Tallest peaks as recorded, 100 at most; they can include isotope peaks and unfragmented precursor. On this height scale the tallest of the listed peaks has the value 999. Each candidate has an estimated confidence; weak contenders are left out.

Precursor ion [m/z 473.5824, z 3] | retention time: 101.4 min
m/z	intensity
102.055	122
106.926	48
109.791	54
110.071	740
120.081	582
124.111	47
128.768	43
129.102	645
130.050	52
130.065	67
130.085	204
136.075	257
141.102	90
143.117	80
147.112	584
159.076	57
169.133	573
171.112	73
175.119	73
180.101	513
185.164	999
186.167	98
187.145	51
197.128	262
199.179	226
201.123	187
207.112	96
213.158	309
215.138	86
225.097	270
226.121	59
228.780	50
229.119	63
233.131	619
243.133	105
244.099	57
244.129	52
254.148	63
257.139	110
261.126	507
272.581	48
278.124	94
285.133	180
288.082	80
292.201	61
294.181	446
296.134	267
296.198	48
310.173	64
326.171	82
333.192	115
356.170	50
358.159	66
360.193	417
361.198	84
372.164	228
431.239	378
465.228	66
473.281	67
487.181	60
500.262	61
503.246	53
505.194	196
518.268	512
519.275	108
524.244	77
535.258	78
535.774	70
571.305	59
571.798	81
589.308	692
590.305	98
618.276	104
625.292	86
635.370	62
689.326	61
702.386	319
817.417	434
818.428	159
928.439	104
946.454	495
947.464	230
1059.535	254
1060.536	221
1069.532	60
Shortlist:
* VIM(ox)LEDLASHFK: confident
Mods: oxidation on M3 | Formula: C64H103N15O19S | Calculated mass: 1417.7275 Da | Precursor mass error: -1.5 ppm | Intensity explained: 73% | Cleavages seen: 10 of 11 | Protein match: DDRGK domain-containing protein 1 (MEDL_63397, A0A8S3VA47) | Location: 208-219 | Protein's organism: Mytilus edulis
Fragment annotation:
m/z 147.112: y1
m/z 294.181: y2
m/z 431.239: y3
m/z 518.268: y4
m/z 589.308: y5
m/z 702.386: y6
m/z 817.417: y7
m/z 946.454: y8
m/z 1059.535: y9
m/z 213.158: b2
m/z 360.193: b3
m/z 129.102: y1-H2O
m/z 130.085: y1-NH3
m/z 500.262: y4-H2O
m/z 571.305: y5-H2O
m/z 928.439: y8-H2O
m/z 465.228: y8-NH3++
m/z 296.198: b3-CH4SO
m/z 185.164: a2
m/z 159.076: AS internal
m/z 201.123: DL-CO internal
m/z 215.138: LE-CO internal
m/z 225.097: SH internal
m/z 229.119: DL internal
m/z 233.131: IM(ox)-CO internal
m/z 243.133: LE internal
m/z 257.139: HF-CO internal
m/z 261.126: IM(ox) internal
m/z 278.124: ASH-H2O internal
m/z 285.133: HF internal
m/z 296.134: ASH internal
m/z 358.159: LED internal
m/z 372.164: SHF internal
m/z 505.194: M(ox)LED internal
m/z 102.055: imm E
m/z 110.071: imm H
m/z 120.081: imm F
m/z 186.167: a2 M+1
m/z 361.198: b3 M+1
m/z 519.275: y4 M+1
m/z 947.464: y8 M+1
m/z 1060.536: y9 M+1

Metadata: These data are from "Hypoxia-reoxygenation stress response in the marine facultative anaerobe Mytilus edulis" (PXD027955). The sample was taken from Mytilus edulis. Sample details: material: digestive gland mitochondria; extract: phosphoprotein enrichment; treatment: hypoxia-reoxygenation (10 min anoxia, 15 min reoxygenation). Enzyme: trypsin. Source instrument: Q Exactive.